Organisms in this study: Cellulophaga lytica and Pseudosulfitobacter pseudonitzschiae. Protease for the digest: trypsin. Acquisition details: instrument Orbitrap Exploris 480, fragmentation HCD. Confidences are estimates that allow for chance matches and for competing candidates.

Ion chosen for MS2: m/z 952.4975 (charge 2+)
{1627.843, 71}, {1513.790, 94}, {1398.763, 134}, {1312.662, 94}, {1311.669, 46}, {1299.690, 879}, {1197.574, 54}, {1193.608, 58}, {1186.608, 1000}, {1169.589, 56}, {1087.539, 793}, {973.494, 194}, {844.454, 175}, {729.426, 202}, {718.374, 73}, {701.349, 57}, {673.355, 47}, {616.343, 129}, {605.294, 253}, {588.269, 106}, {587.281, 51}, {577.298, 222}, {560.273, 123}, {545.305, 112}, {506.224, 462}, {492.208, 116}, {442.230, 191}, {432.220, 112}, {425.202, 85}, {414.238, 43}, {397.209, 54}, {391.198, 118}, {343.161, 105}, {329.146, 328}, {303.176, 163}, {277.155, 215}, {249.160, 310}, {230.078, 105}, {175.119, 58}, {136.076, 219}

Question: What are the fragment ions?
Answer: 175.119 = y1; 303.176 = y3; 432.220 = y4; 545.305 = y5; 616.343 = y6; 729.426 = y7; 844.454 = y8; 973.494 = y9; 1087.539 = y10; 1186.608 = y11; 1299.690 = y12; 1398.763 = y13; 1513.790 = y14; 1627.843 = y15; 277.155 = b2; 391.198 = b3; 506.224 = b4; 605.294 = b5; 718.374 = b6; 1169.589 = y11-NH3; 587.281 = b5-H2O; 588.269 = b5-NH3; 701.349 = b6-NH3; 249.160 = a2; 577.298 = a5; 230.078 = internal ND; 329.146 = internal NDV; 343.161 = internal LND; 442.230 = internal LNDV; 136.076 = immonium Y

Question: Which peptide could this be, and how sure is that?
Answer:
- YLNDVIVNEDLALEGAR (prob. 99%)

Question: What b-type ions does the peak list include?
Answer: b2, b3, b4, b5 and b6.